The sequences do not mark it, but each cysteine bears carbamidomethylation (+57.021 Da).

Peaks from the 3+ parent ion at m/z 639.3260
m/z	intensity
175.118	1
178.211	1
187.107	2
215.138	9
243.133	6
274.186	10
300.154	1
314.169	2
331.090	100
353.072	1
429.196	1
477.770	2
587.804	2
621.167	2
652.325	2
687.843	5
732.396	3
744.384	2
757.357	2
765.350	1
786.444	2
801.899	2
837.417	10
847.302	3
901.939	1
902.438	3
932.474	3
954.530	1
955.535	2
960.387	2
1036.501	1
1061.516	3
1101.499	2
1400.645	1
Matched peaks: y2+ at 274.186, y16++ at 837.417, a2+ at 215.138, b2+ at 243.133, y13++ at 687.843, y10+ at 1061.516, y7+ at 732.396, y9+ at 932.474, y17++ iso1 at 902.438, y15++ at 801.899, b3+ at 314.169, y14++ at 744.384, y12++ at 652.325, y11++ at 587.804, y17++ at 901.939, b4+ at 429.196, y1+ at 175.118, ADL internal at 300.154
First choice: LEADLAELEAEGAKSDVR (almost certain)
Calculated monoisotopic mass: 1914.9535 Da | Intensity explained: 34% | Bond coverage: 12 of 17 | Observed mass: 1914.956 Da | Residues whose order the peaks leave open: A10-E11, G12-D16

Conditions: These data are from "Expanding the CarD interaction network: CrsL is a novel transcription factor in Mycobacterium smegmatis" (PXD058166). Species of origin: Mycolicibacterium smegmatis. Experimental condition: material: cells; genotype: CarD-FLAG; treatment: anhydrotetracycline induction; dose: 1 ng/mL anhydrotetracycline; time: stationary phase (24 h); medium: Middlebrook 7H9 with 0.2% glycerol and 0.05% Tween 80; extract: anti-FLAG immunoprecipitation eluate. Proteolysis: trypsin. Setup: Orbitrap Fusion Lumos, HCD.